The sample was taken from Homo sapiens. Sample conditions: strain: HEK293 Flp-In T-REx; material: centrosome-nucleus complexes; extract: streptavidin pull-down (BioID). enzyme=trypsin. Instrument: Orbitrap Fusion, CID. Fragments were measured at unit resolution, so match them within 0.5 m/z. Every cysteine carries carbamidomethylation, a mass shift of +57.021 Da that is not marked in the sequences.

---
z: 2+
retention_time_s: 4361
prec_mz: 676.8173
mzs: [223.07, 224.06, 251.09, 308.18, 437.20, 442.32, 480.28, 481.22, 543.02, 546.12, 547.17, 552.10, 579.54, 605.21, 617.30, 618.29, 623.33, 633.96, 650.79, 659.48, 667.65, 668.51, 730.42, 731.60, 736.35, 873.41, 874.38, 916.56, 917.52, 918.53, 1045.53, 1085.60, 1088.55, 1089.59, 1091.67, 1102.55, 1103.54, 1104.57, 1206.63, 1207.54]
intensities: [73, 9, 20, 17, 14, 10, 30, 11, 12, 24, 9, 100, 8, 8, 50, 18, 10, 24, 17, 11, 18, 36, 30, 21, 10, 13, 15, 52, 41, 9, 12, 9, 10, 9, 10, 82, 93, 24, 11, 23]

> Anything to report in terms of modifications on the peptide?
No, there is none to report.

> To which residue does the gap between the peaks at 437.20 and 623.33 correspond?
For a gap of 186.13, the match is tryptophan (W), with residue mass 186.08.

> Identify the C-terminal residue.
K, lysine.

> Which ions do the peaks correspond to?
a2: 223.07
b2: 251.09
b3: 308.18
b4: 437.20
y4: 480.28
y4 13C: 481.22
y9^2: 552.10
b5-18: 605.21
y5: 617.30
y5 13C: 618.29
b5: 623.33
prec-18^2: 667.65
y6: 730.42
b6: 736.35
b7: 873.41
y7: 916.56
y8: 1045.53
y9-17: 1085.60
y9: 1102.55
b10: 1206.63

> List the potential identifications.
SYGEWLHGFEK, very strong

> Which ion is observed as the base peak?
m/z 552.10, ion y9^2, the last 9 residues (GEWLHGFEK), charge 2+.

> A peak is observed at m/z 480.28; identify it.
That peak, m/z 480.28, is y4: the last 4 residues (GFEK), charge 1+.

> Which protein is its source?
Kinectin (KTN1, Q86UP2), residues 1090 to 1100.

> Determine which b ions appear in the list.
b2, b3, b4, b5, b6, b7 and b10.